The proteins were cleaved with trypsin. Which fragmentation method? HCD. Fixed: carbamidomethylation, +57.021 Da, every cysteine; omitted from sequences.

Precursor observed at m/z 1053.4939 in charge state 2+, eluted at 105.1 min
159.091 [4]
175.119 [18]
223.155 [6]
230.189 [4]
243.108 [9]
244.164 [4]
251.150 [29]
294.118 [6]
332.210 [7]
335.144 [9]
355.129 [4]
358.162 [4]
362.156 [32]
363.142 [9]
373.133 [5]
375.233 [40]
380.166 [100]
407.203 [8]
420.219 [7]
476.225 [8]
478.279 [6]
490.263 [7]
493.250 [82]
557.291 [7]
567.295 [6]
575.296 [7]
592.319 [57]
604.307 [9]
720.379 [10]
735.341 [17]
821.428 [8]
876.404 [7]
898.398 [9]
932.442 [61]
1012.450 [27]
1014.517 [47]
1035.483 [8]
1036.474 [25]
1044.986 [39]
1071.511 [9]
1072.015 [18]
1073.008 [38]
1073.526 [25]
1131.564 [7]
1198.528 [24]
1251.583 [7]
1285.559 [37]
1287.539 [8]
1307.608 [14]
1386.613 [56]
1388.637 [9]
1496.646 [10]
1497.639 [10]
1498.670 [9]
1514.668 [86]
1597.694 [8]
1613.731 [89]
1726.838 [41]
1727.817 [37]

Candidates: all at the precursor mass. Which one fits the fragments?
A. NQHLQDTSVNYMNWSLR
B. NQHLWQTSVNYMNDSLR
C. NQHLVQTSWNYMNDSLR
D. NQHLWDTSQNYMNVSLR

C, sequence NQHLVQTSWNYMNDSLR.

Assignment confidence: confident, 99%
Interpreted peaks:
175.119: y1
375.233: y3
490.263: y4
604.307: y5
735.341: y6
898.398: y7
1012.450: y8
1198.528: y9
1285.559: y10
1386.613: y11
1514.668: y12
1613.731: y13
932.442: y15^2+
243.108: b2
380.166: b3
493.250: b4
592.319: b5
720.379: b6
821.428: b7
1496.646: y12-H2O
1497.639: y12-NH3
362.156: b3-H2O
363.142: b3-NH3
476.225: b4-NH3
575.296: b5-NH3
1044.986: prec-NH3^2+
223.155: HL-CO internal
251.150: HL internal
478.279: QHLV internal
159.091: imm(W)